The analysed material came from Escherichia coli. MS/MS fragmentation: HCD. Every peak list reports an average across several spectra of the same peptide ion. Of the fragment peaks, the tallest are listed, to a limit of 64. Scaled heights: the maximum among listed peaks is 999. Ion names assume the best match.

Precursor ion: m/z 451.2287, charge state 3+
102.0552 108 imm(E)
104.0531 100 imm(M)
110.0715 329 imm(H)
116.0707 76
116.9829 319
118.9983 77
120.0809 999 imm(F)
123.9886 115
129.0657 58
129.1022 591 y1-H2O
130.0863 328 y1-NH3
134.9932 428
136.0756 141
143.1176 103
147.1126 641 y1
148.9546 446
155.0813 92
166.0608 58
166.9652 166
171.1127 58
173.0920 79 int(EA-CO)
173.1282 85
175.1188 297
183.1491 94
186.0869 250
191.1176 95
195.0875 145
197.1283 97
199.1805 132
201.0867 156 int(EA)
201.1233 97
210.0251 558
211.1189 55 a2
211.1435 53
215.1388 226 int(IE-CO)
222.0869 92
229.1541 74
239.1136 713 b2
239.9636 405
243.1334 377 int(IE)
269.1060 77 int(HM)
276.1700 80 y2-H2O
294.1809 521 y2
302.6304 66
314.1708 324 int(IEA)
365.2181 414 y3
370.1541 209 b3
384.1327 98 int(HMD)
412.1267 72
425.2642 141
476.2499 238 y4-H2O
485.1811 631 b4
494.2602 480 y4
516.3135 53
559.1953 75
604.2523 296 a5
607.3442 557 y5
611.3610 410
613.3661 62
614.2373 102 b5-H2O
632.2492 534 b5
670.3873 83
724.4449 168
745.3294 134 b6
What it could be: {"THMDFIIEAFK": 0.99}
Elemental formula: C63H94N14O17S; From protein: Tryptophanase (tnaA, P0A853); Order not fixed by the main ion series: T1-H2